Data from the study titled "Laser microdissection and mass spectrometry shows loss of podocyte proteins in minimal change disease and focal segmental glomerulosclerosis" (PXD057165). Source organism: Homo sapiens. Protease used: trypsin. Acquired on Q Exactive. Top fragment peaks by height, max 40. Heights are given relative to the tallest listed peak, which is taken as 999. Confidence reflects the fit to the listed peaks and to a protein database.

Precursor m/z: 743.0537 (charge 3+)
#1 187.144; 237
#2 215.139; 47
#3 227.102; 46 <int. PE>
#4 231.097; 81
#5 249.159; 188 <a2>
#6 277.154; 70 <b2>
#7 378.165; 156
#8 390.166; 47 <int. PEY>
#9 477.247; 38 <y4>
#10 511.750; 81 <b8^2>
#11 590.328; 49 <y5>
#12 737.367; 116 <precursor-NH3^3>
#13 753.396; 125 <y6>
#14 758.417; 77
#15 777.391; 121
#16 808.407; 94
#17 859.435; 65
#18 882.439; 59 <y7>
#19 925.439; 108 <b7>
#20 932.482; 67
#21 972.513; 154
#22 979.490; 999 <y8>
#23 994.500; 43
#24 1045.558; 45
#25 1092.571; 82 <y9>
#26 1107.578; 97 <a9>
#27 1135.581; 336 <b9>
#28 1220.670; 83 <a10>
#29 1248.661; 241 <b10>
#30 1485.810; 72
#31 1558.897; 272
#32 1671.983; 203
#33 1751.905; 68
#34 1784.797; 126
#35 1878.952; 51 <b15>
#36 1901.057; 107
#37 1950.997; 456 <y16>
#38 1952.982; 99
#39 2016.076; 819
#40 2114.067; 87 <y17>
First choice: LYAEERYPILPEYLQCVK (prob. 99%)
PTMs: none
Calculated monoisotopic mass: 2226.1395 Da
Precursor error: -0.1 ppm
Explained intensity: 53%
Protein match: Ovalbumin (SERPINB14, P01012)
Location: 106-123
Protein's organism: Gallus gallus
Stretches of unproven order: A3-Y7, C16-K18